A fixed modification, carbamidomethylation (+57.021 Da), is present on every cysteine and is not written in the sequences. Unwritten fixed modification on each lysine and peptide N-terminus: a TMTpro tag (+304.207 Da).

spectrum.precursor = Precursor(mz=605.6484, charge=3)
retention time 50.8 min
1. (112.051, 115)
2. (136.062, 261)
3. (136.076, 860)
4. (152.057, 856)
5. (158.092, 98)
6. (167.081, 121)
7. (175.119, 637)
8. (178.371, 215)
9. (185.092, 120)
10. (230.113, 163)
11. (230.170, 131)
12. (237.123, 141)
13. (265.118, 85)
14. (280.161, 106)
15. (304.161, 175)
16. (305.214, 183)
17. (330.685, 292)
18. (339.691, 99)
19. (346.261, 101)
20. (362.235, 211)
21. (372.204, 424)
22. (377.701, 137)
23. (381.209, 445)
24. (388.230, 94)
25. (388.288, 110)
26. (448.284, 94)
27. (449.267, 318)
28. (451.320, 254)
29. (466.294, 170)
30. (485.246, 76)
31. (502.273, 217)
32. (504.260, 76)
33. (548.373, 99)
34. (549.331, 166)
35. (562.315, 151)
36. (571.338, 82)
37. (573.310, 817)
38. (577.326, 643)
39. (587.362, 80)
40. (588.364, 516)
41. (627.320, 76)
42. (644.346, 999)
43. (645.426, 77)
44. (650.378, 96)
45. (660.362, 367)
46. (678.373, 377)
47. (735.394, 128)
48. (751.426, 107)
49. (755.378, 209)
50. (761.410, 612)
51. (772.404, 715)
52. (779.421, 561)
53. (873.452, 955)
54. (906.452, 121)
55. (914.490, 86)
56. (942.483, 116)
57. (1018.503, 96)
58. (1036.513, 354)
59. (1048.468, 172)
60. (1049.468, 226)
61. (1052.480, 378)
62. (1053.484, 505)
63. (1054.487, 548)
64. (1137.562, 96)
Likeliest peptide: GSQTTYTQAANNVR
Chance of being right: 99%
Modifications: only the fixed ones | Formula: C69[13C]7H124N22[15N]2O27 | Share of listed intensity explained: 59% | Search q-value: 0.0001 | Protein match: Inactive pancreatic lipase-related protein 1 (Pnliprp1, Q5BKQ4) | Position in protein: 128-141 | Neutral mass: 1813.923 Da | Residues the ladder does not order: N12-V13
Interpreted peaks:
644.35: y6
873.45: y8
136.08: Imm-Y
573.31: y5
772.40: y7
577.33: b3
175.12: y1
761.41: b5-H2O
779.42: b5
678.37: b4
660.36: b4-H2O
1036.51: y9
449.27: b2
502.27: y4
362.24: b1
755.38: y7-NH3
305.21: tag ion
549.33: a3
230.11: int(QT)
237.12: int(TY-CO)
942.48: b6
751.43: a5
158.09: y1-NH3
650.38: a4
1137.56: y10
1018.50: y9-H2O
388.23: y3
914.49: a6
265.12: int(TY)
485.25: y4-NH3
627.32: y6-NH3

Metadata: Sample origin: Mus musculus. Conditions of this sample: material: pancreas tissue; extract: phosphopeptide enrichment (Fe-NTA). The protease here was trypsin. Tandem mass spectra were obtained on Orbitrap Fusion Lumos by means of HCD fragmentation.